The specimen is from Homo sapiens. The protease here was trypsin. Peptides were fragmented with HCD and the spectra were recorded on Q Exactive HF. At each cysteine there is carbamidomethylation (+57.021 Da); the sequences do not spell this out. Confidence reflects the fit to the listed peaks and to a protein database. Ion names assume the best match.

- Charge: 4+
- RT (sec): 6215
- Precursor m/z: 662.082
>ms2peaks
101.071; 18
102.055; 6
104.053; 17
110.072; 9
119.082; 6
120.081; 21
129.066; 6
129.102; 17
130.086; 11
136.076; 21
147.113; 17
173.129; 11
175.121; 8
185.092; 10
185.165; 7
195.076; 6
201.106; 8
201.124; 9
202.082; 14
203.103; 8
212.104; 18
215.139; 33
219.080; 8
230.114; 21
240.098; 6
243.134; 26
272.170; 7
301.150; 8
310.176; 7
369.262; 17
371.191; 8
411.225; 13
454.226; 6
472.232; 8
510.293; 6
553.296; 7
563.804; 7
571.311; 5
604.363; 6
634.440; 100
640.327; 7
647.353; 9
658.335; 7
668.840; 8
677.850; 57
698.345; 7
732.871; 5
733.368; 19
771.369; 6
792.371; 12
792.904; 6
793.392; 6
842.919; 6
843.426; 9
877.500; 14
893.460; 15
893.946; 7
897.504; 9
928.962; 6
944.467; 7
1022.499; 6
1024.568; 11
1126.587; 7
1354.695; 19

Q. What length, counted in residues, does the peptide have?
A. Residue count: 23.

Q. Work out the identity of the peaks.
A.
mz,ion
147.113,y1 +K
310.176,y2 +Y
411.225,y3 +T
510.293,y4 +V
647.353,y5 +H
897.504,y7 +HL
1126.587,y9 +TQ
563.804,y9(2+)
1354.695,y11 +PM
677.850,y11(2+)
842.919,y14(2+) +TTQ
893.460,y15(2+) +T
928.962,y16(2+) +A
243.134,b2 +LE
371.191,b3 +Q
472.232,b4 +T
571.311,b5 +V
658.335,b6 +S
129.102,y1-18
130.086,y1-17
668.840,y11-18(2+)
732.871,y12-18(2+)
733.368,y12-17(2+)
454.226,b4-18
553.296,b5-18
640.327,b6-18
771.369,b7-18
215.139,a2
173.129,int(TV-28)
185.092,int(TT-18)
201.124,int(TV)
203.103,int(TT)
212.104,int(QT-18)
219.080,int(SM)
230.114,int(QT)
101.071,Imm-Q
102.055,Imm-E
104.053,Imm-M
110.072,Imm-H
136.076,Imm-Y
843.426,y14(2+)+i

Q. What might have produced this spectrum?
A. LEQTVSMATTTQPMTQHLHVTYK - near certain